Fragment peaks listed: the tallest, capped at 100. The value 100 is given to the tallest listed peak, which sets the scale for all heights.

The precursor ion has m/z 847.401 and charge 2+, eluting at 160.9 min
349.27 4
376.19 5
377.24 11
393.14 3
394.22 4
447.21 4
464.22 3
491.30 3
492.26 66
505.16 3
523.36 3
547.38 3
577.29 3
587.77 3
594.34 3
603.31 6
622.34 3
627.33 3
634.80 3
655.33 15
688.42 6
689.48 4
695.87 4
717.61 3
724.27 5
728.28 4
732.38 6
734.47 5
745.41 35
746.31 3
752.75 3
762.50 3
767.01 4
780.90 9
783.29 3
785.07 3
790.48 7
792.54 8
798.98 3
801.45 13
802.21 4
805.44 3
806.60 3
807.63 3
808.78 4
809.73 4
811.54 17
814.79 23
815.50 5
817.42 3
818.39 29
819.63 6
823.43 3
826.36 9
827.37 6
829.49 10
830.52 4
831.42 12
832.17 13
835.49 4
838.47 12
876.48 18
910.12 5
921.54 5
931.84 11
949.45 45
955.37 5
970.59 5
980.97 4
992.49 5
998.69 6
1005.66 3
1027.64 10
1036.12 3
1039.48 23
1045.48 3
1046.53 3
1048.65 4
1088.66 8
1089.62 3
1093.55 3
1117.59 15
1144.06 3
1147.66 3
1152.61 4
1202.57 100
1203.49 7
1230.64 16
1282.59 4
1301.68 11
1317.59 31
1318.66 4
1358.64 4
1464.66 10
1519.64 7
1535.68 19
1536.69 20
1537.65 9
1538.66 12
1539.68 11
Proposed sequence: no confident match

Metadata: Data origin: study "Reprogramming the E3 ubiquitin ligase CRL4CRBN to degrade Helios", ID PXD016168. This one is from Homo sapiens. Recorded for this sample: run type: fraction series; strain: Jurkat; material: cells; health: T-cell acute lymphoblastic leukemia cell line; time: 4 hours; tmt channels: vehicle (DMSO) x3, ALV1 1 µM, ALV2 1 µM; fraction: 7. Protease: trypsin. The measurements used Orbitrap Fusion Lumos as the mass spectrometer and CID for fragmentation. Fragment masses are of low resolution, good to about 0.5 m/z.